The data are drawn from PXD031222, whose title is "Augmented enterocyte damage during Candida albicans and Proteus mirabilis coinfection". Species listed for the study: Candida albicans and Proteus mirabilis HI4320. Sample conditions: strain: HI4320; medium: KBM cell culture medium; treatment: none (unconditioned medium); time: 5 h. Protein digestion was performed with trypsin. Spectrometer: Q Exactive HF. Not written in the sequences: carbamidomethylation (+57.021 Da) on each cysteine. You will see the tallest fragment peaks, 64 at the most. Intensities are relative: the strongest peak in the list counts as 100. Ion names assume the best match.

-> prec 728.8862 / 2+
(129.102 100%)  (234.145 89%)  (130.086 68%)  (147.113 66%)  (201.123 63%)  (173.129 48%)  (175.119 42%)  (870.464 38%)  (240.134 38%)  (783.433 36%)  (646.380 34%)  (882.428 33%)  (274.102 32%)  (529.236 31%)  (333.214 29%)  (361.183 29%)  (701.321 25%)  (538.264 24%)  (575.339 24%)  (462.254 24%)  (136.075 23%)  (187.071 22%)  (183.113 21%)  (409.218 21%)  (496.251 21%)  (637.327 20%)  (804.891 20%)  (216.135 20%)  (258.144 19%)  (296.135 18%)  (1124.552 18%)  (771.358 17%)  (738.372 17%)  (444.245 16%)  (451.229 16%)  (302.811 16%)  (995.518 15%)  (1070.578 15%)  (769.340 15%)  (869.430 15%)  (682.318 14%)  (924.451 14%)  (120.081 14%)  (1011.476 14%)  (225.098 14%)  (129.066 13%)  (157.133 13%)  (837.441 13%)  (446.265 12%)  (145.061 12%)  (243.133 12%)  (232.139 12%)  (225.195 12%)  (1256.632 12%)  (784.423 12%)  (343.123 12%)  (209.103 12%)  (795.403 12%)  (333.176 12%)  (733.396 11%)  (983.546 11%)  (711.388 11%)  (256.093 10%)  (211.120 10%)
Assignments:
m/z 147.113: y1
m/z 234.145: y2
m/z 333.214: y3
m/z 462.254: y4
m/z 575.339: y5
m/z 646.380: y6
m/z 783.433: y7
m/z 870.464: y8
m/z 983.546: y9
m/z 1070.578: y10
m/z 1256.632: y12
m/z 201.123: b2
m/z 258.144: b3
m/z 882.428: b9
m/z 995.518: b10
m/z 1124.552: b11
m/z 129.102: y1-H2O
m/z 130.086: y1-NH3
m/z 216.135: y2-H2O
m/z 444.245: y4-H2O
m/z 183.113: b2-H2O
m/z 240.134: b3-H2O
m/z 173.129: a2
m/z 145.061: internal SG
m/z 187.071: internal GE
m/z 209.103: internal HA
m/z 225.098: internal SH
m/z 243.133: internal IE
m/z 256.093: internal SGE-H2O
m/z 274.102: internal SGE
m/z 296.135: internal SHA
m/z 409.218: internal LSHA
m/z 451.229: internal HAIE
Suggested sequence: LSGESLSHAIEVSK - confident
Molecular formula: C62H105N17O23
Monoisotopic mass: 1455.7569 Da
Error: +0.6 ppm
Share of listed intensity explained: 66%
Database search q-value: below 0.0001
Source protein: DUF416 family protein (PMI2772, B4EYT6)
Taxon: Proteus mirabilis
Order not fixed by the main ion series: L1-S2